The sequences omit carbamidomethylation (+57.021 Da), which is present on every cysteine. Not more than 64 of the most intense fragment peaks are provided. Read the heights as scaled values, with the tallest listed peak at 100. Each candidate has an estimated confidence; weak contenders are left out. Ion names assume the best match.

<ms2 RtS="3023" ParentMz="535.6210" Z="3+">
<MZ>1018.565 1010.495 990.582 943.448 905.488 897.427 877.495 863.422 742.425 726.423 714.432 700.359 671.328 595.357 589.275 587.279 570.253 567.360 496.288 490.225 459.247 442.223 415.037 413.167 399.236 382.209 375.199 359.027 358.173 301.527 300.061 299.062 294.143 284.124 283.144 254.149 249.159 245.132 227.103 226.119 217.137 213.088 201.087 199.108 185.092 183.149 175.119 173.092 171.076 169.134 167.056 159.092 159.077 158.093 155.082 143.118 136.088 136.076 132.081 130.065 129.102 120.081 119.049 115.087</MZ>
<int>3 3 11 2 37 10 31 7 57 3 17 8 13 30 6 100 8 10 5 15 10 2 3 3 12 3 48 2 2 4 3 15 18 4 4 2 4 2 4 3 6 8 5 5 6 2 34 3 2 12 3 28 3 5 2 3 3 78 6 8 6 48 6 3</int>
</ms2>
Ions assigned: 175.119 y1 +R; 375.199 y3 +AE; 490.225 y4 +D; 587.279 y5 +P; 294.143 y5 2+; 700.359 y6 +I; 863.422 y7 +Y; 1010.495 y8 +F; 399.236 b3 +RLE; 496.288 b4 +P; 595.357 b5 +V; 742.425 b6 +F; 905.488 b7 +Y; 1018.565 b8 +I; 158.093 y1-NH3; 358.173 y3-NH3; 570.253 y5-NH3; 382.209 b3-NH3; 567.360 a5; 714.432 a6; 877.495 a7; 990.582 a8; 173.092 int(AE-CO); 185.092 int(PD-CO); 199.108 int(EP-CO); 201.087 int(AE); 213.088 int(PD); 227.103 int(EP); 284.124 int(PDA); 413.167 int(PDAE); 120.081 immonium F; 136.076 immonium Y
Putative peptide: RLEPVFYIPDAER
How sure: very strong, 99%
Formula: C74H113N19O21; Precursor error: +3.3 ppm; Intensity explained: 77%; Cleavages seen: 9 of 12; Protein match: Flavin-dependent thymidylate synthase (thyX, A0ABY6IF17); Protein positions: 108-120; Protein's organism: Streptomyces peucetius; Measured neutral mass: 1603.841 Da

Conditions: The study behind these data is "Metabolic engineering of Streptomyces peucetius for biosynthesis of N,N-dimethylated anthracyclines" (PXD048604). The origin of the sample is Streptomyces peucetius subsp. caesius. Digest: trypsin. Recorded with HCD fragmentation (instrument: Q Exactive HF).